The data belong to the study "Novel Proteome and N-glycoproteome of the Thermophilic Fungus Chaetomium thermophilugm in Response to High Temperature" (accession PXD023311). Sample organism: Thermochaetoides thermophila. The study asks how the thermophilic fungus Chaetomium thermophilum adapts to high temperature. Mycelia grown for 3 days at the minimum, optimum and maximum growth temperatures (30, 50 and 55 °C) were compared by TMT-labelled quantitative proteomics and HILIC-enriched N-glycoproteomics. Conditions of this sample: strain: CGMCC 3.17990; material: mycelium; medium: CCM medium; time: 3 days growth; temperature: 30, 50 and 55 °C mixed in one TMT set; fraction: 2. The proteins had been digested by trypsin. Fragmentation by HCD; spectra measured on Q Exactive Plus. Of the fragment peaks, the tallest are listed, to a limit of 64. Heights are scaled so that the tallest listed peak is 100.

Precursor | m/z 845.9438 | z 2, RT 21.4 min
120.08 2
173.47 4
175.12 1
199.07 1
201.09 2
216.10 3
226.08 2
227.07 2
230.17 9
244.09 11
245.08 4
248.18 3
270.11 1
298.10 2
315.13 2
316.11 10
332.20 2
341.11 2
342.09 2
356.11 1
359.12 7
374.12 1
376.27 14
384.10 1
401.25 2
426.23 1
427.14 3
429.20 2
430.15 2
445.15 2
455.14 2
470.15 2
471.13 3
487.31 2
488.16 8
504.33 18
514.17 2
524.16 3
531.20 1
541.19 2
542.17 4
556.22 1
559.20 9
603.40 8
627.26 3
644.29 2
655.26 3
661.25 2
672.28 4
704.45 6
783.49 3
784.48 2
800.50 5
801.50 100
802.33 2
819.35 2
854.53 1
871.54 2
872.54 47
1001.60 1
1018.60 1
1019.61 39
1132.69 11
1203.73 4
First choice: NEDEALFAPTVQK[TMT6plex] (99%)
Chemical formula: C72[13C]4H120N17[15N]O25
Monoisotopic mass: 1689.8777 Da
Error: -2.7 ppm
Protein: Hyaluronan/mRNA-binding protein domain-containing protein (CTHT_0022330, G0S428)
Protein's organism: Chaetomium thermophilum
Neutral mass: 1689.873 Da
Interpreted peaks:
- imm(F), 120.08
- internal-EA, 201.09
- a2, 216.10
- b2-H2O, 226.08
- b2-NH3, 227.07
- tag ion, 230.17
- b2, 244.09
- internal-ED, 245.08
- internal-DEA-H2O, 298.10
- internal-DEA, 316.11
- internal-ALF, 332.20
- b3-H2O, 341.11
- b3-NH3, 342.09
- internal-EDE-H2O, 356.11
- b3, 359.12
- internal-EDE, 374.12
- y1, 376.27
- internal-PTVQ, 426.23
- internal-DEAL, 429.20
- internal-EDEA, 445.15
- b4-H2O, 470.15
- b4-NH3, 471.13
- y2-NH3, 487.31
- b4, 488.16
- y2, 504.33
- a5, 531.20
- b5-H2O, 541.19
- b5-NH3, 542.17
- b5, 559.20
- y3, 603.40
- a6, 644.29
- b6-NH3, 655.26
- b6, 672.28
- y4, 704.45
- y5-H2O, 783.49
- y5-NH3, 784.48
- y5, 801.50
- b7-NH3, 802.33
- b7, 819.35
- y6-H2O, 854.53
- y6, 872.54
- y7-H2O, 1001.60
- y7, 1019.61
- y8, 1132.69
- y9, 1203.73